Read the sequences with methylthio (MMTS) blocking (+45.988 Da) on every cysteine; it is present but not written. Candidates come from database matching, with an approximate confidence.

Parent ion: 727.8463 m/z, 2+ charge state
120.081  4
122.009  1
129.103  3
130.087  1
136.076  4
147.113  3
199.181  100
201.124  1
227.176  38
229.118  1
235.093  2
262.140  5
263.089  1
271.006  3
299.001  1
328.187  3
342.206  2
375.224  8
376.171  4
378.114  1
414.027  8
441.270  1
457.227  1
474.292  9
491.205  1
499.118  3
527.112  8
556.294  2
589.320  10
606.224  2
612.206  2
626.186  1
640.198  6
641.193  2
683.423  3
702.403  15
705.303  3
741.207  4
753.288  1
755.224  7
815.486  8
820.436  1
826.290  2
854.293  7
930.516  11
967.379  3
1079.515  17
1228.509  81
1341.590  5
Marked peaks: y1 +K at 147.113; y2 +D at 262.140; y3 +L at 375.224; y4 +V at 474.292; y5 +D at 589.320; y6 +L at 702.403; y7 +I at 815.486; y8 +D at 930.516; y9 +C at 1079.515; y10 +C at 1228.509; y11 +I at 1341.590; b2 +LI at 227.176; b3 +C at 376.171; b5 +CD at 640.198; b6 +I at 753.288; y1-18 at 129.103; y1-17 at 130.087; a2 at 199.181; a5 at 612.206; DI-28 internal at 201.124; DI internal at 229.118; IC-28 internal at 235.093; IC internal at 263.089; CC-28 internal at 271.006; CC internal at 299.001; LDV internal at 328.187; CDI internal at 378.114; CCD internal at 414.027; ILDV internal at 441.270; DILD internal at 457.227; ICCD internal at 527.112
Suggested sequence: LICCDILDVLDK
Estimated confidence: 99%
Not ruled out: none found
Mods: only the fixed ones
Backbone bonds with an ion: 11 of 11
From protein: 14-3-3 protein epsilon (Ywhae, P62260)

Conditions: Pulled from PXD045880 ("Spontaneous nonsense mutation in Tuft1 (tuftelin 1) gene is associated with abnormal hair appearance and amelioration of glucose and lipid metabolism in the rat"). Organism of origin: Rattus norvegicus. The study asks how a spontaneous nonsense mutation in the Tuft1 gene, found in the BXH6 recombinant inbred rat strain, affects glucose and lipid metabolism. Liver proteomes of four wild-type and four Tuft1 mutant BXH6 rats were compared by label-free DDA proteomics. Sample conditions: strain: BXH6 recombinant inbred; material: liver; genotype: wild type. enzyme=trypsin. Fragmentation by HCD; spectra measured on Orbitrap Exploris 480.